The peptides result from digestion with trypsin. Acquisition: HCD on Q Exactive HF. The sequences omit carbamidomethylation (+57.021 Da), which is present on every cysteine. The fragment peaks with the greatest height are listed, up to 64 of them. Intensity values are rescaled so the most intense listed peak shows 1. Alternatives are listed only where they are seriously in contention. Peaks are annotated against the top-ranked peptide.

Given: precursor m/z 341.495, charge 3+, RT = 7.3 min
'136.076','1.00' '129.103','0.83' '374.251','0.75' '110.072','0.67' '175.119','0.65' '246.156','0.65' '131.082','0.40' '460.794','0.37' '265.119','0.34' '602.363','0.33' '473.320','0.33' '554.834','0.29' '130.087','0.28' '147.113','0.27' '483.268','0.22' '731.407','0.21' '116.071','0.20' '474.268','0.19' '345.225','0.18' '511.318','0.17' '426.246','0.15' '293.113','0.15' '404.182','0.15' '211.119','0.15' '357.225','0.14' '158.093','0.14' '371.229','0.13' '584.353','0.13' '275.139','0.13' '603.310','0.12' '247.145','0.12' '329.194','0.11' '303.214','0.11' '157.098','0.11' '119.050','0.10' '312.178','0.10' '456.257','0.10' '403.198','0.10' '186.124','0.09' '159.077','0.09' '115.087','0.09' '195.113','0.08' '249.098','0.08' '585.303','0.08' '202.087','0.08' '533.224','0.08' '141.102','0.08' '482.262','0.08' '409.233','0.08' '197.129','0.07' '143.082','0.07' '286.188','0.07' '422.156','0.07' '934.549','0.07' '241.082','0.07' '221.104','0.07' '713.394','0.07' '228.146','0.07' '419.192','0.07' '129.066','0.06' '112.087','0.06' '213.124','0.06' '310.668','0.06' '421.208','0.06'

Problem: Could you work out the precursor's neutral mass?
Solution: 1021.463 Da [(m/z − 1.00728) × 3].

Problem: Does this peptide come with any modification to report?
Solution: No.

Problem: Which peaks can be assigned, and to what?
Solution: immonium H (110.072) | y1 (175.119) | y5 (483.268) | y4 (426.246) | y1-NH3 (158.093) | y3 (329.194) | immonium R-NH3 (112.087) | y6^2 (310.668)

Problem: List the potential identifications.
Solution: {"DGTEHGPGPR": "99%"}
Probably co-isolated: KYEEVARK (3+), giving y1 (147.113) | y2 (303.214) | y3 (374.251) | b3 (421.208) | y4 (473.320) | y5 (602.363) | y6 (731.407)